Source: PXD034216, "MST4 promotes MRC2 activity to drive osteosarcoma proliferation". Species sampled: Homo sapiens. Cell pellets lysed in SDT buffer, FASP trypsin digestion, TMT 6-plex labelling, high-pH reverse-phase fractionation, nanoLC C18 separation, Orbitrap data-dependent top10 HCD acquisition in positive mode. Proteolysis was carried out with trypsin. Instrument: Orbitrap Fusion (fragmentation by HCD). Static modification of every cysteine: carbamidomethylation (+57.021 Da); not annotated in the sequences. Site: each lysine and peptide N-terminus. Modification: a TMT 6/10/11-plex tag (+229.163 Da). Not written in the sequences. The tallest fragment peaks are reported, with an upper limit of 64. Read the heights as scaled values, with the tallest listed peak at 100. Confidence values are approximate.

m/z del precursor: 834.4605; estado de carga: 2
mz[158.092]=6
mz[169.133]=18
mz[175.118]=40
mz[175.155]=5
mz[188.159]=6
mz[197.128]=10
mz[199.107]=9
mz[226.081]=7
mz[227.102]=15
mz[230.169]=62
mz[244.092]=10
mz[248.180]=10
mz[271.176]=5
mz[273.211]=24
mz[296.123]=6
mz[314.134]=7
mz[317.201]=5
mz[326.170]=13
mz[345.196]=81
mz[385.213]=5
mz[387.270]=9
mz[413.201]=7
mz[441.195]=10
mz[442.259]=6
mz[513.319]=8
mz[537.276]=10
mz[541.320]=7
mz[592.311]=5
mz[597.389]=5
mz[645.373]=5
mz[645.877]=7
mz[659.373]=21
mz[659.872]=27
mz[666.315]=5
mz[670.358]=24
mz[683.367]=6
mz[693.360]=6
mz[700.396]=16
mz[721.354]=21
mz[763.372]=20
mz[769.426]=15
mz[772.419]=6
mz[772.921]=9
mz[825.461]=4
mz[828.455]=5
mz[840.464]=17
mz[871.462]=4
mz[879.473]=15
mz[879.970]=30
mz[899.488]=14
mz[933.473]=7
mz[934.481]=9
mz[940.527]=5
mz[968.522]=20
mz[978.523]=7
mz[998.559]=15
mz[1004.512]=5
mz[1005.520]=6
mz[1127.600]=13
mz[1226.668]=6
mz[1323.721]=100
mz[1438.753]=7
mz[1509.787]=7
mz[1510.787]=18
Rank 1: DPVEVAQPSEVLR (prob. 0.99)
Modified residues: only the fixed ones | Monoisotopic mass: 1666.9093 Da | Precursor mass error: -1.7 ppm | Intensity explained: 59% | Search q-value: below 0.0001 | Source protein: ETS-related transcription factor Elf-1 (ELF1, P32519) | Taxon: Homo sapiens | Observed mass: 1666.906 Da
Fragment matches: 158.09 is y1-NH3 | 169.13 is int(PV-CO) | 175.12 is y1 | 197.13 is int(PV) | 230.17 is whole tag | 271.18 is y2-NH3 | 296.12 is int(PSE-H2O) | 314.13 is int(PSE) | 317.20 is a1 | 326.17 is int(PVE) | 345.20 is b1 | 387.27 is y3 | 413.20 is int(PSEV) | 513.32 is a3 | 541.32 is b3 | 670.36 is b4 | 683.37 is y6-NH3 | 700.40 is y6 | 769.43 is b5 | 828.46 is y7 | 840.46 is b6 | 899.49 is y8 | 940.53 is a7 | 968.52 is b7 | 998.56 is y9 | 1127.60 is y10 | 1226.67 is y11 | 1323.72 is y12